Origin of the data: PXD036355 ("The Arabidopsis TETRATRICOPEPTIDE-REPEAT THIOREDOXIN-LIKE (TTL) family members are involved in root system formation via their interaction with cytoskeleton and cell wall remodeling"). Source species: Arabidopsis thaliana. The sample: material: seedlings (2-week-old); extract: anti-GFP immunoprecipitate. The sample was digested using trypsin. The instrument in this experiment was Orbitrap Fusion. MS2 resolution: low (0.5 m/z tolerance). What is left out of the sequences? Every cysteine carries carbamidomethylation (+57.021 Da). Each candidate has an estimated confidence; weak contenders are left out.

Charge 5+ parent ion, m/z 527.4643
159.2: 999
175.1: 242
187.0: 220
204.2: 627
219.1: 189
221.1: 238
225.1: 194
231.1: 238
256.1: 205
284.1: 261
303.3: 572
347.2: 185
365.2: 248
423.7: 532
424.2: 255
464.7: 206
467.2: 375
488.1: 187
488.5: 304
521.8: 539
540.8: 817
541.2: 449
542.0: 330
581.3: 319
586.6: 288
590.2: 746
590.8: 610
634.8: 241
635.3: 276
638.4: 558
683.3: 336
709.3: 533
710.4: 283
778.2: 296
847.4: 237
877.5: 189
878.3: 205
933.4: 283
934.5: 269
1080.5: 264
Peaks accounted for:
| m/z | ion |
|---|---|
| 204.2 | y2+ +GK |
| 303.3 | y3+ +V |
| 581.3 | y5+ +YD |
| 638.4 | y6+ +G |
| 709.3 | y7+ +A |
| 424.2 | y8++ +H |
| 933.4 | y9+ +S |
| 467.2 | y9++ |
| 1080.5 | y10+ +F |
| 540.8 | y10++ |
| 590.2 | y11++ +V |
| 683.3 | y12++ +W |
| 488.5 | y13+++ +P |
| 365.2 | b3+ +VKH |
| 284.1 | b4++ +W(ox) |
| 464.7 | b7++ +ITF |
| 521.8 | b8++ +N |
| 586.6 | b9++ +E |
| 634.8 | b10++ +P |
| 187.0 | y2-NH3+ |
| 347.2 | b3-H2O+ |
| 159.2 | Imm-W |
| 710.4 | y7+ isotope |
Call: VKHW(ox)ITFNEPWVFSHAGYDVGK, 65% or VKH(ox)WITFNEPWVFSHAGYDVGK, 5%
Positional isomers that this scan does not fully resolve.
Precursor neutral mass: 2632.285 Da